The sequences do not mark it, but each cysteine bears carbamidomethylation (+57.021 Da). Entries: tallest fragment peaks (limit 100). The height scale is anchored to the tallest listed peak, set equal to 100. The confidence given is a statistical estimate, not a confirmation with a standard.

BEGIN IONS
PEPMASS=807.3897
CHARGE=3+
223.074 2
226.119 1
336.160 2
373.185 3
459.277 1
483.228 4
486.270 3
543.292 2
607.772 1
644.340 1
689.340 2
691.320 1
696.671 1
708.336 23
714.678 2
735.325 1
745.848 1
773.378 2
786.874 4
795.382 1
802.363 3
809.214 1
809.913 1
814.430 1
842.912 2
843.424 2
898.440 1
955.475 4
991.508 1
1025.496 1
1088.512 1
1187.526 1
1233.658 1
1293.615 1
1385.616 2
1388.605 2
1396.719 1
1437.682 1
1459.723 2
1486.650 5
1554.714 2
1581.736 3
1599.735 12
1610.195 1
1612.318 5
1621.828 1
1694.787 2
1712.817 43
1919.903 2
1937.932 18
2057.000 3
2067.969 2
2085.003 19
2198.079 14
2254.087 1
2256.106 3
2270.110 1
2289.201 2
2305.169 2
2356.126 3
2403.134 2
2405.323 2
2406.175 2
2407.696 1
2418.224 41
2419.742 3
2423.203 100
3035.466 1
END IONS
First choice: YHQFIVECHGNTLLPQFLGM(ox) [probable, 90%]
PTMs: oxidation on M20
Bonds covered: 9 of 19
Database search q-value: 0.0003
From protein: Phosphatidylinositol 5-phosphate 4-kinase type-2 beta (Pip4k2b, Q80XI4)
Protein positions: 167-186
Organism: Mus musculus
Cleavage: one end was not made by the enzyme
Ions assigned:
1712.817	b14
708.336	y6
2085.003	b17
1937.932	b16
2198.079	b18
1599.735	b13
1486.650	b12
483.228	y4
373.185	internal PQF
486.270	internal LPQF
1581.736	b13-H2O
2057.000	a17
1694.787	b14-H2O
2067.969	b17-NH3
689.340	b5
1385.616	b11
223.074	y2
543.292	internal PQFLG
1919.903	b16-H2O
336.160	y3
644.340	y6-CH4SO
226.119	internal PQ
691.320	y6-NH3
735.325	b12-NH3++
607.772	b9++

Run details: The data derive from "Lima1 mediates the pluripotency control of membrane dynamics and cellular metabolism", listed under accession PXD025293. organism=Mus musculus. The sample: treatment: proximity-dependent biotinylation of Lima1 interactors; extract: anti-biotin antibody enrichment of biotinylated peptides. Digested with trypsin. Measurements were performed with timsTOF Pro as the instrument. Processing: isotope clusters collapsed and converted to charge 1; other peaks left as measured.